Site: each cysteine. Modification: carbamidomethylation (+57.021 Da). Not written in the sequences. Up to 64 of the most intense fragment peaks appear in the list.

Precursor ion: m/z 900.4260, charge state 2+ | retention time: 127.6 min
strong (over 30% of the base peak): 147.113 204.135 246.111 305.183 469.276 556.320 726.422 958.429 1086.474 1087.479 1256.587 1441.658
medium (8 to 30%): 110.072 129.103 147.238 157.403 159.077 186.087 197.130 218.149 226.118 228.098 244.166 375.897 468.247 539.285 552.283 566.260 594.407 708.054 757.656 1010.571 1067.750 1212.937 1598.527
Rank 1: TGSLGQGLGAACGMAYTGK [high, 99%]
Modified residues: only the fixed ones; Formula: C74H122N22O26S2; Calculated mass: 1798.8342 Da; Precursor mass error: +1.8 ppm; Share of listed intensity explained: 51%; Bond coverage: 10 of 18; Protein: Transketolase (TKT, P29401); Measured neutral mass: 1798.837 Da
Peak labels: 129.103 = y1-H2O, 147.113 = y1, 159.077 = b2, 186.087 = internal GQ, 204.135 = y2, 228.098 = b3-H2O, 246.111 = b3, 305.183 = y3, 468.247 = y4, 539.285 = y5, 1086.474 = y11, 1087.479 = y11+i, 1256.587 = y13, 1441.658 = y15

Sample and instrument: The sample originates from Homo sapiens. Sample conditions: strain: HEK293T; material: cells; method: Q Exactive, data-dependent MS/MS. Frag. method: HCD.